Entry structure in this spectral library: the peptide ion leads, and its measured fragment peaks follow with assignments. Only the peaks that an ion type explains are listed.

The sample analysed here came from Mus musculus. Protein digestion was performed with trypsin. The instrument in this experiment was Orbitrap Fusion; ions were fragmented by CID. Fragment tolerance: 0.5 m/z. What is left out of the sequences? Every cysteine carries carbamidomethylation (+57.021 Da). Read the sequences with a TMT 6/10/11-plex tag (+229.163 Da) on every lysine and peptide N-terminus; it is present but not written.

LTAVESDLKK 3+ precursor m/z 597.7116
376.41	20	y1
424.19	100	y3^2
481.56	5	y4^2
515.34	5	b3
525.20	25	y5^2
580.50	10	y6-18^2
589.85	13	y6^2
591.95	19	parent-18^3
614.50	5	b4
708.63	13	b9^2
725.27	28	y9^2
743.45	6	b5
945.53	23	b7
946.59	9	b7+i
Confidence: 0.99

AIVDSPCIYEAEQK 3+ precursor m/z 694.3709
376.44	100	y1
377.51	13	y1+i
414.49	15	b2
487.00	26	b7^2
504.46	80	y2
505.51	18	y2+i
513.54	17	b3
543.59	46	b8^2
625.11	90	b9^2
628.51	12	b4
633.42	55	y3
634.43	17	y3+i
704.63	54	y4
715.67	35	b5
724.78	63	b11^2
789.72	87	b12^2
833.59	19	y5
Confidence: 0.99

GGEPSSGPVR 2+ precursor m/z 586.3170
354.36	8	y3-17
411.32	9	y4-17
428.33	8	y4
445.36	20	a3
473.43	100	b3
474.38	16	b3+i
577.47	87	parent-18^2
657.37	9	b5
699.43	90	y7
700.42	24	y7+i
744.36	15	b6
801.41	31	b7
802.49	10	b7+i
Confidence: 0.99